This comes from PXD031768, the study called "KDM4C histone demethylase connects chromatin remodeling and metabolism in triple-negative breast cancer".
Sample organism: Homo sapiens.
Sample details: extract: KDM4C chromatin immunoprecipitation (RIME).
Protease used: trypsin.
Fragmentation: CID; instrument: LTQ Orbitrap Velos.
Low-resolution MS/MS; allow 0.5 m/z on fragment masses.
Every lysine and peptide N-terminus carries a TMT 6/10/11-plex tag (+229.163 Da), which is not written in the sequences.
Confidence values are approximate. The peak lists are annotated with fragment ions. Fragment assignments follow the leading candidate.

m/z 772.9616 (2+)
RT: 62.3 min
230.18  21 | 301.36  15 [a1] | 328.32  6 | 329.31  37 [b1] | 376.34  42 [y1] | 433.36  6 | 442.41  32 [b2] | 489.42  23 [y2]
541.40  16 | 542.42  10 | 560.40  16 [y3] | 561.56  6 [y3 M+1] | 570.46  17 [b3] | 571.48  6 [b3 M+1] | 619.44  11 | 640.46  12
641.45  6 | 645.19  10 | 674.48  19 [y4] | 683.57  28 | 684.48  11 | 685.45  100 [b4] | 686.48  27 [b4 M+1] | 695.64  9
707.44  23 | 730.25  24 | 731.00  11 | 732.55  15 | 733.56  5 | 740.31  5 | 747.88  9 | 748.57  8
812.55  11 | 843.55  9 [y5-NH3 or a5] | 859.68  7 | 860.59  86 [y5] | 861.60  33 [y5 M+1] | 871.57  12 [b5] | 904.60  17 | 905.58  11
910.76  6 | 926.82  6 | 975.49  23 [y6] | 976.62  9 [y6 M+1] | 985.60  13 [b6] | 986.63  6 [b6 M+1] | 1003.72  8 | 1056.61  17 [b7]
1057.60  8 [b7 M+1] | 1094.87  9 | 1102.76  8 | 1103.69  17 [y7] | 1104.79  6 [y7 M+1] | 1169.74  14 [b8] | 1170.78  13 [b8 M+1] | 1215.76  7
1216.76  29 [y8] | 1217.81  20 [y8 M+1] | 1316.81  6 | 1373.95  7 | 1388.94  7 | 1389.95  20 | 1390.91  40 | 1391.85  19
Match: VLQDWNALK
Confidence in the match: very strong
PTMs: only the fixed ones | Matched intensity: 60% | Organism: Homo sapiens | Measured neutral mass: 1543.909 Da